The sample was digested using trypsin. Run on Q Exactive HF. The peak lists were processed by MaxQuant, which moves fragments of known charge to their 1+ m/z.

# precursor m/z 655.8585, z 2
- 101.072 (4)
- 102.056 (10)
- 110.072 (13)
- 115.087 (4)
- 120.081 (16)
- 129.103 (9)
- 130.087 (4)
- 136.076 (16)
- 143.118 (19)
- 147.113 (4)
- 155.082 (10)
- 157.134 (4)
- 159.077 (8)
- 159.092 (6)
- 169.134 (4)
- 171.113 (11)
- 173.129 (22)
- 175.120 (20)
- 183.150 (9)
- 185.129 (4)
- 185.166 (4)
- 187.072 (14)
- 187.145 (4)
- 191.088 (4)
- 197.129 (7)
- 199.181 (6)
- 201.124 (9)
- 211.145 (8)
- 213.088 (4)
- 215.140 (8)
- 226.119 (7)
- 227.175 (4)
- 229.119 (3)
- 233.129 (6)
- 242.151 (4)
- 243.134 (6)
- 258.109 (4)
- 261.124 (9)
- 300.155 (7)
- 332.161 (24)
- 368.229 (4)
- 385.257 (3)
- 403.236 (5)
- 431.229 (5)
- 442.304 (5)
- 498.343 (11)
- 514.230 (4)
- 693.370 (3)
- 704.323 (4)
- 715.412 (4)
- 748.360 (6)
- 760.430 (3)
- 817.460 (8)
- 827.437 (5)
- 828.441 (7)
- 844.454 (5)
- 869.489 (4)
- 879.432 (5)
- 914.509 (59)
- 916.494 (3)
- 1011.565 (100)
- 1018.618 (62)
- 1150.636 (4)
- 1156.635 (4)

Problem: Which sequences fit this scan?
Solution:
  DALPPGFDLPLR | firm

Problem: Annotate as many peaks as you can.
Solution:
- imm(F), 120.081
- a2, 159.077
- y1, 175.120
- b2, 187.072
- b3, 300.155
- y3-NH3, 368.229
- y3, 385.257
- y4, 498.343
- internal-PPGFD, 514.230
- y7, 817.460
- y8, 914.509
- y9, 1011.565

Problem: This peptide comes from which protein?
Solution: Oxidoreductase (SRIMR7_34870, A0ABY3ZB45), residues 63 to 74.

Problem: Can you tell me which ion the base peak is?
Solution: m/z 1011.565 is labelled y9, which refers to the last 9 residues (PPGFDLPLR), charge 1+.